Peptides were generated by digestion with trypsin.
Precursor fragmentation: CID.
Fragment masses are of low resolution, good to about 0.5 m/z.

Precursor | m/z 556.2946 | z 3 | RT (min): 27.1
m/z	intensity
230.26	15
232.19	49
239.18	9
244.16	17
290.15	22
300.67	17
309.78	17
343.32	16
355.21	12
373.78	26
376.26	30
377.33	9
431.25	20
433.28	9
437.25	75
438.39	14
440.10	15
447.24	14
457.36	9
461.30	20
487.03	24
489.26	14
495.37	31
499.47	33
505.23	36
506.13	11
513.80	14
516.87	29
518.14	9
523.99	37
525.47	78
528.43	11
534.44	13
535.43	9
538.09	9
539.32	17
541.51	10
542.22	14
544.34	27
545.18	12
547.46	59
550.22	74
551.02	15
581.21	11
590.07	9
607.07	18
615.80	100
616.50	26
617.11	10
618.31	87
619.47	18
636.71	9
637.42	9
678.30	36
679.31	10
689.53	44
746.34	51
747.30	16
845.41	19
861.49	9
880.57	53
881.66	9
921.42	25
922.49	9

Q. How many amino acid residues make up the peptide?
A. Length: 12 residues.

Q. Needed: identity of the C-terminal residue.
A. R, arginine.

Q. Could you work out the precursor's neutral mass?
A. Evaluating 3 × (m/z − 1.00728) gives 1665.862 Da.

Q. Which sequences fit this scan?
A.
* (tmt)-SSTIQDQQLFDR [0.99]

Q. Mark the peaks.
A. 290.15 [y2]; 376.26 [a2]; 431.25 [b6^2+]; 437.25 [y3]; 438.39 [y3 iso1]; 461.30 [y7^2+]; 495.37 [b7^2+]; 505.23 [b3]; 506.13 [b3 iso1]; 525.47 [y8^2+]; 550.22 [y4]; 551.02 [y4 iso1]; 615.80 [b9^2+]; 618.31 [b4]; 619.47 [b4 iso1]; 678.30 [y5]; 679.31 [y5 iso1]; 689.53 [b10^2+]; 746.34 [b5]; 747.30 [b5 iso1]; 861.49 [b6]; 921.42 [y7]; 922.49 [y7 iso1]

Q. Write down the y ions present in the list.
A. y2, y3, y4, y5, y7 and y8.

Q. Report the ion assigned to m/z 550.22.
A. m/z 550.22: y4, the last 4 residues (LFDR), charge 1+.

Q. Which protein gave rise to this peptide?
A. Actin-binding protein WASF1 (WASF1, Q92558), residues 103 to 114.

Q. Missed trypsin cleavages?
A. No.